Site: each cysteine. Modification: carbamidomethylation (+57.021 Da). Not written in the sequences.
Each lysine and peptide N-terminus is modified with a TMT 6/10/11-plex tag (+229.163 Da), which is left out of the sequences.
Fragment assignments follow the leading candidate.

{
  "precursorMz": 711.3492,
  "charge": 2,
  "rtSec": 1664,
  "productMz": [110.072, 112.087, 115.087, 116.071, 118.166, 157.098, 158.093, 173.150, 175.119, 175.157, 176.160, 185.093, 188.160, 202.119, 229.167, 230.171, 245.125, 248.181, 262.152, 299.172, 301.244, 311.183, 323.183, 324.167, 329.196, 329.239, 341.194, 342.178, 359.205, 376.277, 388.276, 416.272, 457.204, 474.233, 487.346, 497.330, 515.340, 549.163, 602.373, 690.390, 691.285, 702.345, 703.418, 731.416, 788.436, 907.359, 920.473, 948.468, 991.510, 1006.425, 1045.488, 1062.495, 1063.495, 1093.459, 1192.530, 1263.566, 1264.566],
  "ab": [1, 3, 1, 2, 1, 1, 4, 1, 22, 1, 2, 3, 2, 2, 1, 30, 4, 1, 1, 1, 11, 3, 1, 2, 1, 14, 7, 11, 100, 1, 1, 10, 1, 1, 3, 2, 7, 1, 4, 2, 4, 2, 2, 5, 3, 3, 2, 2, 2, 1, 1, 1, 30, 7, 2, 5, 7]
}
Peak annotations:
- imm. R-NH3, 112.09
- internal-PS-CO, 157.10
- y1-NH3, 158.09
- y1, 175.12
- internal-PS, 185.09
- tag ion, 230.17
- y2-NH3, 245.13
- y2, 262.15
- a1, 301.24
- b1, 329.24
- y3-H2O, 341.19
- y3-NH3, 342.18
- y3, 359.21
- a2, 388.28
- b2, 416.27
- y4-NH3, 457.20
- y4, 474.23
- a3, 487.35
- b3-H2O, 497.33
- b3, 515.34
- b4, 602.37
- y6, 691.29
- precursor-H2O++, 702.35
- a5, 703.42
- b5, 731.42
- b6, 788.44
- y8, 907.36
- a7, 920.47
- b7, 948.47
- y9, 1006.43
- b8-H2O, 1045.49
- b8, 1063.50
- y10, 1093.46
Call: VSVSEGCDPSR [99%]
PTMs: only the fixed ones; Chemical formula: C54[13C]4H97N16[15N]O22S; Calculated monoisotopic mass: 1420.6819 Da; Error: +1.3 ppm; Intensity explained: 87%; Backbone bonds with an ion: 10 of 10; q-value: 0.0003; Measured neutral mass: 1420.684 Da

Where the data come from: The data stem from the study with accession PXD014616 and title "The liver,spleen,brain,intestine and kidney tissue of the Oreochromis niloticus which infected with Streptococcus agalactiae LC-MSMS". Material from Oreochromis niloticus niloticus was analysed. Nile tilapia were infected with a virulent Streptococcus agalactiae strain (HN016) or its attenuated passage-derived strain (YM001), alongside uninfected controls, to study how the pathogen causes acute meningitis. Host tissues were analysed by TMT-labelled quantitative proteomics with high-pH peptide fractionation. Sample conditions: fraction: 5. Digestion protease: trypsin. Run on Q Exactive, fragmented with HCD.